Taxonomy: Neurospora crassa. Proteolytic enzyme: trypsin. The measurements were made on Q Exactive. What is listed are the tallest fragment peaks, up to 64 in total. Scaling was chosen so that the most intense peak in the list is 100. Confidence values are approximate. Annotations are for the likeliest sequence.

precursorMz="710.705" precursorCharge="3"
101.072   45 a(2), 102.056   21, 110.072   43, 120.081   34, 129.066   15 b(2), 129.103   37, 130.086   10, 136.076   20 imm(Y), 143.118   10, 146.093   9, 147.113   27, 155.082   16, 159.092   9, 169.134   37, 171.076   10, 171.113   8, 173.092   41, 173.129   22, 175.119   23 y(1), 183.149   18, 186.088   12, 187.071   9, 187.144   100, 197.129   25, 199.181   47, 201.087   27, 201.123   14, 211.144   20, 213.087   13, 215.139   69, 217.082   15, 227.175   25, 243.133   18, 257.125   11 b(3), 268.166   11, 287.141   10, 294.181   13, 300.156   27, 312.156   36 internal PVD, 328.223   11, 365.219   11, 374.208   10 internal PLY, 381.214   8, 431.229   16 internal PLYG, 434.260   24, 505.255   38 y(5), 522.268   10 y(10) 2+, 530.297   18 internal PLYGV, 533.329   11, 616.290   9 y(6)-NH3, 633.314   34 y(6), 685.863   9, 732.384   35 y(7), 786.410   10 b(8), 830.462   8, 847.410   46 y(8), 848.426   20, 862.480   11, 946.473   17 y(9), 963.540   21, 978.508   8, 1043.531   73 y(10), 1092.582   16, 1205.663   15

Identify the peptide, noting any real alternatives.
AGQPLYGVSTLPVDVQGMAAR (prob. 0.99)

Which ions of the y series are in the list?
y1, y5, y6, y7, y8, y9 and y10.

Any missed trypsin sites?
No missed cleavages.

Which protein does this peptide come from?
NADH-ubiquinone oxidoreductase 20.9 kDa subunit (nuo20.9, Q02854), residues 120 to 140.

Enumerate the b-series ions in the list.
b2, b3 and b8.